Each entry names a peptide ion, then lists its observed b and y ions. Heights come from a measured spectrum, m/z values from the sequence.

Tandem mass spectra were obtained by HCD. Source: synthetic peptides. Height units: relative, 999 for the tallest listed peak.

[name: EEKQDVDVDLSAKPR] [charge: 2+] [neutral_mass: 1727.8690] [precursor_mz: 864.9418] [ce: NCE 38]
175.119[202] y1
259.092[84] b2
272.172[400] y2
400.267[143] y3
471.304[117] y4
515.246[196] b4
558.336[313] y5
671.420[999] y6
735.899[149] y13^2
786.447[407] y7
885.515[829] y8
1000.542[960] y9
1099.611[553] y10
1214.638[896] y11
1342.696[444] y12
END

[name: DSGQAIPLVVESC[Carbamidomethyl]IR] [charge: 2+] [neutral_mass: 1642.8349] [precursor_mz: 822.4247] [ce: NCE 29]
175.119[89] y1
203.066[9] b2
288.203[999] y2
388.146[22] b4
459.183[105] b5
572.267[34] b6
763.377[28] y6
862.445[9] y7
1072.582[358] y9
1185.666[24] y10
1256.703[27] y11
1356.646[123] b13
END

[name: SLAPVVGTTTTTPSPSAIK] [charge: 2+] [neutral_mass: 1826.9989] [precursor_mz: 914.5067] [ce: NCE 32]
147.113[115] y1
201.123[482] b2
260.197[69] y2
272.160[221] b3
331.234[41] y3
369.213[279] b4
468.282[203] b5
515.319[466] y5
567.350[87] b6
602.351[72] y6
680.870[41] y14^2
699.404[999] y7
778.930[252] y16^2
800.451[293] y8
814.449[44] y17^2
901.499[290] y9
1002.547[370] y10
1103.594[343] y11
1204.642[241] y12
1226.663[33] b13
1261.663[977] y13
1360.732[441] y14
1459.800[63] y15
1556.853[136] y16
END

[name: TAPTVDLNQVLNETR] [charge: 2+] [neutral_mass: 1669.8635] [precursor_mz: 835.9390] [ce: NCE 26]
173.092[37] b2
175.119[60] y1
270.145[24] b3
276.167[51] y2
371.193[27] b4
405.209[34] y3
470.261[16] b5
519.252[129] y4
632.336[154] y5
701.370[17] y12^2
731.405[97] y6
749.897[999] y13^2
785.415[56] y14^2
859.463[84] y7
973.506[182] y8
1086.590[81] y9
1201.617[234] y10
1300.686[91] y11
1401.733[45] y12
1498.786[67] y13
END

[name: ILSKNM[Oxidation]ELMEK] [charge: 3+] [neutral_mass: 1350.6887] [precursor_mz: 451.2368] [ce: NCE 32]
147.113[759] y1
227.175[234] b2
276.155[310] y2
407.196[312] y3
519.752[317] y8^2
520.280[284] y4
563.268[999] y9^2
619.810[489] y10^2
649.323[143] y5
796.358[138] y6
832.423[38] b7
910.401[547] y7
1038.496[62] y8
1125.528[44] y9
END

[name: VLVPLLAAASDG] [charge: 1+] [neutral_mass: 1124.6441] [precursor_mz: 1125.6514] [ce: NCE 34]
191.066[63] y2
213.160[999] b2
278.098[136] y3
312.228[298] b3
349.135[92] y4
409.281[236] b4
420.173[69] y5
491.210[90] y6
522.365[264] b5
604.294[69] y7
635.449[160] b6
706.486[121] b7
777.523[79] b8
814.430[211] y9
848.560[26] b9
913.499[15] y10
END

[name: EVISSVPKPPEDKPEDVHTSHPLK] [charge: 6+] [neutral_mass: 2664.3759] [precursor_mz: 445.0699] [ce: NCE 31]
147.113[274] y1
179.128[55] y3^2
228.134[29] y6^3
229.118[81] b2
260.197[79] y2
273.821[36] y7^3
306.843[79] y8^3
341.698[31] y6^2
342.202[35] b3
357.250[289] y3
410.227[144] y7^2
420.551[55] y11^3
459.761[243] y8^2
517.275[36] y9^2
576.957[170] y15^3
581.341[48] y5
581.796[90] y10^2
582.319[45] b11^2
609.307[999] y16^3
630.323[208] y11^2
652.006[55] y17^3
682.388[177] y6
684.357[62] y18^3
694.370[34] y12^2
816.405[75] y14^2
819.447[75] y7
864.931[104] y15^2
913.458[343] y16^2
1259.638[23] y11
END

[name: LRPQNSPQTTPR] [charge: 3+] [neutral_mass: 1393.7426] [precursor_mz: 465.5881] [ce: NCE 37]
175.119[329] y1
270.192[492] b2
272.172[236] y2
350.193[302] y6^2
373.219[155] y3
474.267[653] y4
495.304[390] b4
602.326[599] y5
609.347[520] b5
696.379[291] b6
699.378[999] y6
END

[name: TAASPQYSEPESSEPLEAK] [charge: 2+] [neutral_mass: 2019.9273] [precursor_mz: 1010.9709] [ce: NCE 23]
147.113[15] y1
173.092[23] b2
218.150[53] y2
244.129[27] b3
331.161[72] b4
347.193[21] y3
428.214[5] b5
460.277[3] y4
556.273[45] b6
557.329[148] y5
686.372[20] y6
719.336[77] b7
733.338[2] y13^2
773.404[19] y7
797.368[8] y14^2
806.368[35] b8
845.894[999] y15^2
860.436[31] y8
889.410[268] y16^2
924.929[148] y17^2
935.411[138] b9
960.447[8] y18^2
989.479[7] y9
1086.531[357] y10
1161.506[14] b11
1215.574[86] y11
1248.538[10] b12
1302.606[166] y12
1335.570[7] b13
1464.613[56] b14
1465.669[88] y13
1593.728[17] y14
1674.749[11] b16
1690.781[115] y15
1777.813[9] y16
1803.792[18] b17
1848.850[3] y17
1874.829[7] b18
END

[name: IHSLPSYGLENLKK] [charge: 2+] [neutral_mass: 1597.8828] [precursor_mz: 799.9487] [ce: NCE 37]
147.113[88] y1
251.150[999] b2
275.208[78] y2
338.182[599] b3
451.266[42] b4
502.335[96] y4
631.377[67] y5
635.351[38] b6
801.483[94] y7
1051.578[49] y9
1148.631[411] y10
1261.715[107] y11
1348.747[149] y12
END

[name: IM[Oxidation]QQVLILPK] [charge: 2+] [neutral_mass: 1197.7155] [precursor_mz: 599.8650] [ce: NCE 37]
147.113[147] y1
244.166[999] y2
261.127[178] b2
357.250[253] y3
389.185[53] b3
470.334[52] y4
517.244[59] b4
543.323[11] y9^2
583.418[87] y5
616.312[125] b5
682.486[85] y6
729.396[79] b6
810.545[72] y7
842.480[17] b7
938.603[71] y8
1085.639[6] y9
END

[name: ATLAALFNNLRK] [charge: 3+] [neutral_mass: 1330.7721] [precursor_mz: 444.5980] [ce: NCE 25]
147.113[26] y1
173.092[199] b2
265.674[3] y4^2
286.176[32] b3
303.214[19] y2
322.696[11] y5^2
357.213[23] b4
396.230[97] y6^2
416.298[20] y3
428.250[5] b5
452.772[189] y7^2
488.290[496] y8^2
523.809[952] y9^2
530.341[34] y4
580.351[999] y10^2
593.341[3] b11^2
630.875[171] y11^2
644.384[134] y5
791.452[218] y6
904.536[69] y7
975.573[58] y8
1029.573[2] b10
1046.611[20] y9
END

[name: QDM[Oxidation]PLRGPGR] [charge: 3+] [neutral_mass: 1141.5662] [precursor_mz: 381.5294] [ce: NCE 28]
165.100[10] y3^2
175.119[43] y1
271.662[113] y5^2
328.204[59] y6^2
329.193[37] y3
376.730[999] y7^2
386.215[57] y4
450.248[90] y8^2
507.761[110] y9^2
END